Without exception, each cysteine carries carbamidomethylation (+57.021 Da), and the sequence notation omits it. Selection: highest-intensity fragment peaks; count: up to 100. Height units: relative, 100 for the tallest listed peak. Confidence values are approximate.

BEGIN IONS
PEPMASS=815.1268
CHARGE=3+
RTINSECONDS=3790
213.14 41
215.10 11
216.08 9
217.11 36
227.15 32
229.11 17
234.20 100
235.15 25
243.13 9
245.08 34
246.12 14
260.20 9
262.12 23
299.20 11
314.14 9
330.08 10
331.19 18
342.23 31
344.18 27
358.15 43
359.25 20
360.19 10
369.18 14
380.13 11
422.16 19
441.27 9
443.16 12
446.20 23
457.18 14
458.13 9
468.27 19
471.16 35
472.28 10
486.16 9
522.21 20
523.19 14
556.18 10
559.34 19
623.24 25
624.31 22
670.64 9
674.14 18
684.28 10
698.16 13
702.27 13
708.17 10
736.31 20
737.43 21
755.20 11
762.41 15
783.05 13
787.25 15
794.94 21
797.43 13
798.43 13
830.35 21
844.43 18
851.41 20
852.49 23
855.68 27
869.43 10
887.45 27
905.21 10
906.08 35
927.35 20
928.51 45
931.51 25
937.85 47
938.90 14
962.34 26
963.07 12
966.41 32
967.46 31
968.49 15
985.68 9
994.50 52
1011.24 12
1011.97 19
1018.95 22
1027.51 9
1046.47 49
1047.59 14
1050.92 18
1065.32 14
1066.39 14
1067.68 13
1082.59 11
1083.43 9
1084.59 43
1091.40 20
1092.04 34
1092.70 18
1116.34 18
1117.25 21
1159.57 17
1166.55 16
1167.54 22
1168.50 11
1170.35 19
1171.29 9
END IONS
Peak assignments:
| m/z | ion |
|---|---|
| 213.14 | b(2) |
| 344.18 | b(3) |
| 457.18 | b(4) |
| 762.41 | b(14)^2 |
| 937.85 | y(16)^2 |
| 994.50 | y(17)^2 |
| 1050.92 | y(18)^2 |
| 1116.34 | y(19)^2 |
Best hit: LVMLLTNAPSIRDVLLFPQM[+15.9949]R (prob. 90%)
Precursor mass error: +3.9 ppm; Intensity explained: 11%; Cleavages seen: 5 of 20; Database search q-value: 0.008; From protein: Lysine--tRNA ligase (lysS, P37477); Taxon: Bacillus subtilis; Precursor neutral mass: 2442.359 Da; Order not shown by the fragments: L1-V2, T6-V14, L15-R21

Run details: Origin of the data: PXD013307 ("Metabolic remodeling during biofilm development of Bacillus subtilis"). Material from Bacillus subtilis subsp. subtilis NCIB 3610 = ATCC 6051 = DSM 10 was analysed. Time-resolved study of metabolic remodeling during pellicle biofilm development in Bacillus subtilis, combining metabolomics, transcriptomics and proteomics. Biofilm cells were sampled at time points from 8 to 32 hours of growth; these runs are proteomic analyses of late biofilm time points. Proteolytic enzyme: trypsin. Peptides were fragmented with HCD. Fragment m/z values are accurate only to about 0.5.